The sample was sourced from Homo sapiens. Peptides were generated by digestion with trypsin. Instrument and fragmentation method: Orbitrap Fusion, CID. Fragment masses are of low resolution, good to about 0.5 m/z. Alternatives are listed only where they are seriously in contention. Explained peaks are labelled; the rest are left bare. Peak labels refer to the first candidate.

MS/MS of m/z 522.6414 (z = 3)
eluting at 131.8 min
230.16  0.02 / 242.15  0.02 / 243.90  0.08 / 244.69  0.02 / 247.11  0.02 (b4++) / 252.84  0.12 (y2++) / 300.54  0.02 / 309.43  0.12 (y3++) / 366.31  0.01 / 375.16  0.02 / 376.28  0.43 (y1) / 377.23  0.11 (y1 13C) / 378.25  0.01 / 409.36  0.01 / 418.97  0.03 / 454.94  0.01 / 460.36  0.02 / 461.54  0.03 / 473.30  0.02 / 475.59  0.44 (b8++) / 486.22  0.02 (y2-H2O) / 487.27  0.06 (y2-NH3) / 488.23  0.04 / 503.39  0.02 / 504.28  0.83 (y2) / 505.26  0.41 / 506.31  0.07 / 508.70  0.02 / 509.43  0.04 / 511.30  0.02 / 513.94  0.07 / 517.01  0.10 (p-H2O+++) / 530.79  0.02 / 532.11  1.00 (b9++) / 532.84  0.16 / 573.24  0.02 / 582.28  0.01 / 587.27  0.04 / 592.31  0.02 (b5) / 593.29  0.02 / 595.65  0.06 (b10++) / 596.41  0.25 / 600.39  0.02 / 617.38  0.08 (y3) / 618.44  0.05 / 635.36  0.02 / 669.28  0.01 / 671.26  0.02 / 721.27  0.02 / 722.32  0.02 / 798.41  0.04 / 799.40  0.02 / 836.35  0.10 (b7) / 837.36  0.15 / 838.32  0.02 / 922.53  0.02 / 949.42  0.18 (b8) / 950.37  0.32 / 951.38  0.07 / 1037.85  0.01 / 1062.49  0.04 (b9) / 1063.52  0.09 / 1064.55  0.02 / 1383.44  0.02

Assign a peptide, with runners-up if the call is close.
HLLEVEDLLQK[TMT6plex]
Confidence: high
Alternatives: nothing close

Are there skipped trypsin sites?
Zero.

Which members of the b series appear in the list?
b4, b5, b7, b8, b9 and b10.

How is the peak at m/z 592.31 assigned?
The peak at m/z 592.31 belongs to b5, i.e. the first 5 residues (HLLEV), charge 1+.